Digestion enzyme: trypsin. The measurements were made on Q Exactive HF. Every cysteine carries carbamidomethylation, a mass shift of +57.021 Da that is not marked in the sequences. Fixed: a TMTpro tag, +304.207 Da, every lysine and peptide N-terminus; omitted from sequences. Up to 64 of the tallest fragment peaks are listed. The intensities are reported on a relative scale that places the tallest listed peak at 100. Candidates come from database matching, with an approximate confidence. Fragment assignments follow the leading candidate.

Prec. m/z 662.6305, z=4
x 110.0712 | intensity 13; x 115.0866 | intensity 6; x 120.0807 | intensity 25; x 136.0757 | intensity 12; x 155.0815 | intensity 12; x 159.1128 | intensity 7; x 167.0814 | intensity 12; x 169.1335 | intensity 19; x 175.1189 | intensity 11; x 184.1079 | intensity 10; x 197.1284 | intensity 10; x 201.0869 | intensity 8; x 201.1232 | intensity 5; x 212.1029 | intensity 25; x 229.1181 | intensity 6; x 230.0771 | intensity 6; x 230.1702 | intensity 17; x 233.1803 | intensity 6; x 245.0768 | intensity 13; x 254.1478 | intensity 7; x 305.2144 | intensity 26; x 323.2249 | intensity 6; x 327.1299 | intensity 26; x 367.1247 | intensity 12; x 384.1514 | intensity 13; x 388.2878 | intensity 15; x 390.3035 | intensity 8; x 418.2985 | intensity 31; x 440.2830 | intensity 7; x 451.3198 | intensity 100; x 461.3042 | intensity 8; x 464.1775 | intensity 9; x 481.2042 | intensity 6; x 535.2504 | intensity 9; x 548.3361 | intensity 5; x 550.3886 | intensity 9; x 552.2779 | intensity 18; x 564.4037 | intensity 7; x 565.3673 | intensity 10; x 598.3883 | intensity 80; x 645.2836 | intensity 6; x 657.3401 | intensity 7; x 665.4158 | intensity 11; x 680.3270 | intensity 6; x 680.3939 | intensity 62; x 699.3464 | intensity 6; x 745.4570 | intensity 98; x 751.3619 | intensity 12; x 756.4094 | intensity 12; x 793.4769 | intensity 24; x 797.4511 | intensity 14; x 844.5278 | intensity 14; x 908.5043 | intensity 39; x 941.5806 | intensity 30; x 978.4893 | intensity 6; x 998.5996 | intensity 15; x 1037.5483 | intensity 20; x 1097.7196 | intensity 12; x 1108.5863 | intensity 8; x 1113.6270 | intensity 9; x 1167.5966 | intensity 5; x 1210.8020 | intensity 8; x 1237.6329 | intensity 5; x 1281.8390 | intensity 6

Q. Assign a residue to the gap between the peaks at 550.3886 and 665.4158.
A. Gap of 115.0272 observed, consistent with residue mass 115.0269 for aspartate (D).

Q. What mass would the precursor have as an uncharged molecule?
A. It is 2646.493 Da, since (m/z − 1.00728) × 4 gives that value.

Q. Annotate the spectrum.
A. 451.3198 y1 +K | 550.3886 y2 +V | 665.4158 y3 +D | 1097.7196 y4 +K | 1210.8020 y5 +I | 1281.8390 y6 +A | 418.2985 b1 +I | 565.3673 b2 +F | 680.3939 b3 +D | 793.4769 b4 +I | 908.5043 b5 +D | 1037.5483 b6 +E | 1108.5863 b7 +A | 1237.6329 b8 +E | 390.3035 a1 | 120.0807 F immonium | 305.2144 intact tag

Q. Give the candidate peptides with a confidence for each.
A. IFDIDEAEEAIKDVK, probability 99%
Likely co-fragmented peptide: DMEALNVLPPDVLTR, charge 3, m/z 663.03; its peaks: 175.1189 y1 | 680.3270 b3 | 751.3619 b4 | 797.4511 y7 | 978.4893 b6